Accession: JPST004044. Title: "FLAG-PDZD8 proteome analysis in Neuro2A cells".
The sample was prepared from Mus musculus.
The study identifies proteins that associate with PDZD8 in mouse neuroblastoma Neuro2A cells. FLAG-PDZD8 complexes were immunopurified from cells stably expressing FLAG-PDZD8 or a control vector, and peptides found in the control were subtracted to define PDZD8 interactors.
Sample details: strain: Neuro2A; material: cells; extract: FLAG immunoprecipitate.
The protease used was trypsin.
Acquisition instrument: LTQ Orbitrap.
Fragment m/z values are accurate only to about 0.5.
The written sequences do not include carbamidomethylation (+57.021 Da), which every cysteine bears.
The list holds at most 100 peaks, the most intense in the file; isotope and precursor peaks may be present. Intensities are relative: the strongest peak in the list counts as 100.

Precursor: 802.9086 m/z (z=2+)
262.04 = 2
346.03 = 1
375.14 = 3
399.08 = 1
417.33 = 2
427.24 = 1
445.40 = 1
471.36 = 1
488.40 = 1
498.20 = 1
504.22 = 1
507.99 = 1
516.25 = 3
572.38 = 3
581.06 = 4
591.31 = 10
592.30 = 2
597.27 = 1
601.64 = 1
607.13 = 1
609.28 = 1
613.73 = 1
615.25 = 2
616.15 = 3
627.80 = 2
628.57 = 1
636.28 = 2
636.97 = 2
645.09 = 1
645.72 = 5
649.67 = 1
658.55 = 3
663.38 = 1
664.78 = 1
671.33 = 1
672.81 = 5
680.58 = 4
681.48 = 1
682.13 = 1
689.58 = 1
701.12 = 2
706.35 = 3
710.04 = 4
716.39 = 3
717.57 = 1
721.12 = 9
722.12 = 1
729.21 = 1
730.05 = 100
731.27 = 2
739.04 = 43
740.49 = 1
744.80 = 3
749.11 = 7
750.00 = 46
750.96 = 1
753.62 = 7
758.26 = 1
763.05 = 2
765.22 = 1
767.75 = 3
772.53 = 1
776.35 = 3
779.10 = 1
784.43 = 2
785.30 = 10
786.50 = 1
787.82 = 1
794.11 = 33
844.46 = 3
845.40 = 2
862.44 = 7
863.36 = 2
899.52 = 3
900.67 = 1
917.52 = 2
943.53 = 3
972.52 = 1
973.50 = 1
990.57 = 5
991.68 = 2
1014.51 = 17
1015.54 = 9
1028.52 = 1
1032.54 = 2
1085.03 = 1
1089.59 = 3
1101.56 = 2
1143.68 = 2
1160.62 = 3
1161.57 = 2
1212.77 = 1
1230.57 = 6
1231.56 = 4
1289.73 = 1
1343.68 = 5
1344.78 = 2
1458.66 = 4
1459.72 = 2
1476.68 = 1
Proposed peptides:
1) VSEEAVKRDSELDK	99%
Mods: none; Formula: C66H113N19O27; Monoisotopic mass: 1603.8053 Da; Bond coverage: 11 of 13; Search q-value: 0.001; Protein match: Protein phosphatase 1B (Ppm1b, P36993); Protein's organism: Mus musculus; Measured neutral mass: 1603.803 Da
Interpreted peaks:
- 730.05: b13(2+)
- 794.11: p-H2O(2+)
- 1014.51: b9
- 591.31: y5
- 721.12: b13-H2O(2+)
- 1015.54: b9 13C
- 753.62: y13(2+)
- 862.44: y7
- 1230.57: b11
- 1343.68: b12
- 990.57: y8
- 1231.56: b11 13C
- 581.06: y10(2+)
- 1458.66: b13
- 710.04: y12(2+)
- 375.14: y3
- 899.52: b8
- 844.46: y7-H2O
- 706.35: y6
- 1160.62: y10
- 516.25: b5
- 1089.59: y9
- 615.25: b6
- 1459.72: b13 13C
- 863.36: y7 13C
- 1344.78: b12 13C
- 1143.68: y10-NH3
- 417.33: a4
- 991.68: y8 13C
- 592.30: y5 13C
- 1161.57: y10 13C
- 900.67: b8 13C